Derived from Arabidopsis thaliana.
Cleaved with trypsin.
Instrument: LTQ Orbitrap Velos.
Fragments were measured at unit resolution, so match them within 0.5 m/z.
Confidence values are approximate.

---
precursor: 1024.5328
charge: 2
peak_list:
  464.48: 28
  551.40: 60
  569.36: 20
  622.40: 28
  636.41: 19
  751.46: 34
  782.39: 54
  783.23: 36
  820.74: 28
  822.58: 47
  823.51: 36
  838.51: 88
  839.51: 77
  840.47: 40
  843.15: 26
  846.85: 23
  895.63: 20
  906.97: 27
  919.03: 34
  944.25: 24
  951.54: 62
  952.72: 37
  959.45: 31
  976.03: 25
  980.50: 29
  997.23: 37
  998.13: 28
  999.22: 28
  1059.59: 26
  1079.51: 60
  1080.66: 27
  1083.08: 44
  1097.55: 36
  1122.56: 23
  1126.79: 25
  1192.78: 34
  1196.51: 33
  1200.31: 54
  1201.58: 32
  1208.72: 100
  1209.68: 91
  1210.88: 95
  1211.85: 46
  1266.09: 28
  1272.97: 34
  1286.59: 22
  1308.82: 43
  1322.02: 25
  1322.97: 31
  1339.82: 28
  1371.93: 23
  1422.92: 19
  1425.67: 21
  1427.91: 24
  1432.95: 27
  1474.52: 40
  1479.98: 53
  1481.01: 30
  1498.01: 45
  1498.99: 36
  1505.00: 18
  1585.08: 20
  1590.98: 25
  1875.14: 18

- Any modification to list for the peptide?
  Yes, it has oxidation on M17.

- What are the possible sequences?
  NIVLEGTLEQISEASAM(ox)VK (very strong, 99%)

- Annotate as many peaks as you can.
  y4 464.48 | y5 +S 551.40 | y6 +A 622.40 | y7 +E 751.46 | y8 +S 838.51 | y9 +I 951.54 | y10 +Q 1079.51 | y11 +E 1208.72 | y13 +TL 1422.92 | y14 +G 1479.98 | b5 569.36 | b10 1097.55 | b11 +I 1210.88 | b14 +SEA 1498.01 | b15 +S 1585.08 | y15-H2O 1590.98 | b8-H2O 822.58 | b11-H2O 1192.78 | y9 iso1 952.72 | y11 iso1 1209.68 | b11 iso1 1211.85 | y14 iso1 1481.01 | b14 iso1 1498.99